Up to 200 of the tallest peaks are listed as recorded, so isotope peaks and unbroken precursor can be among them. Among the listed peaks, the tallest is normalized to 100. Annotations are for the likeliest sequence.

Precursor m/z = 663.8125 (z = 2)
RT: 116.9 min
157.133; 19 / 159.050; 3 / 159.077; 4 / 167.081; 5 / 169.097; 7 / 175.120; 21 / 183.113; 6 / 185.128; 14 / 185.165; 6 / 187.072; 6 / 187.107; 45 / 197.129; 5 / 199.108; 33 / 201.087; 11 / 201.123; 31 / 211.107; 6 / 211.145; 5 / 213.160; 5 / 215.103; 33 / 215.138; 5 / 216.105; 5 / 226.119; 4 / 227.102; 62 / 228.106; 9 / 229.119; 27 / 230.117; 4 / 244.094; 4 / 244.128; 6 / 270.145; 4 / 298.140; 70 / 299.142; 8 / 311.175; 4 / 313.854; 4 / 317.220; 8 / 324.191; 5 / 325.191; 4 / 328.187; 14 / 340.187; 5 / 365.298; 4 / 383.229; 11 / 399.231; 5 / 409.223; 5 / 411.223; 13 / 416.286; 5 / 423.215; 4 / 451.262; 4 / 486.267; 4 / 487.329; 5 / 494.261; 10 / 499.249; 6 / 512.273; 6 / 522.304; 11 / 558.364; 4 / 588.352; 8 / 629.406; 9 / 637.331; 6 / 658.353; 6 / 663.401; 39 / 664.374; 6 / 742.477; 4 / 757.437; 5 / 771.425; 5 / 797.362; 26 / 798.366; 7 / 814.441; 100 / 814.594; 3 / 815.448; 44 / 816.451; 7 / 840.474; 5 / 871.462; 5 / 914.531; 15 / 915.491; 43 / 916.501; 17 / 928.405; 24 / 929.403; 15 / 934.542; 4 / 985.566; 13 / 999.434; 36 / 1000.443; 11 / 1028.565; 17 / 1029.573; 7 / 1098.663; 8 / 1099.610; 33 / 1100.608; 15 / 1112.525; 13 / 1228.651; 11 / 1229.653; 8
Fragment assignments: y1 +R = 175.120 | y3 +FS = 409.223 | y4 +L = 522.304 | y5 +D = 637.331 | y6 +C(+57.02) = 797.362 | y7 +M = 928.405 | y8 +A = 999.434 | y9 +L = 1112.525 | b2 +DV = 215.103 | b3 +L = 328.187 | a2 = 187.107 | b2 iso1 = 216.105 | y6 iso1 = 798.366 | y7 iso1 = 929.403 | y8 iso1 = 1000.443
Proposed sequence: DVLAMC(+57.02)DLFSR (prob. 0.99)
Modifications: carbamidomethylation on C6
Molecular formula: C56H91N15O18S2
Precursor error: -0.3 ppm
From protein: Acid-CoA ligase (Rmet_2198, Q1LL99)
Position in protein: 230-240
Protein's organism: Cupriavidus metallidurans

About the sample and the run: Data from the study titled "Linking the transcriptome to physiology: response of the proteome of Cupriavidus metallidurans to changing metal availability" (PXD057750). This sample is of Cupriavidus metallidurans CH34 origin. The peptides result from digestion with trypsin. These are HCD spectra acquired on Orbitrap Exploris 480.